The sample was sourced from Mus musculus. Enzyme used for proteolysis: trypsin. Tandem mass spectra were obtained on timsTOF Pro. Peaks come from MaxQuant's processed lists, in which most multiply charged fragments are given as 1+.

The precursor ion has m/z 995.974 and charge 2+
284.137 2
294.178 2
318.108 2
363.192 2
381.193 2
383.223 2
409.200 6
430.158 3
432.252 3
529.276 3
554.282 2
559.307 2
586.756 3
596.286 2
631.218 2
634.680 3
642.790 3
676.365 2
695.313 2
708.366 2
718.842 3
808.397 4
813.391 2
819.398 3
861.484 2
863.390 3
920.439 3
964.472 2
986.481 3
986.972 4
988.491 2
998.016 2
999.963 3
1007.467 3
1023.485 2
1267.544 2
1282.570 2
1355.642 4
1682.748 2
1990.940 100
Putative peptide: KFC(cam)TTGIDGAMTIWDFK [highly likely]
Mods: carbamidomethylation on C3 | Chemical formula: C90H135N21O26S2 | Calculated monoisotopic mass: 1989.9329 Da | Bond coverage: 5 of 16
Peak labels:
409.20: y3
808.40: b7
986.97: precursor-H2O²⁺
718.84: y13-H2O²⁺
708.37: y5
695.31: b6
294.18: y2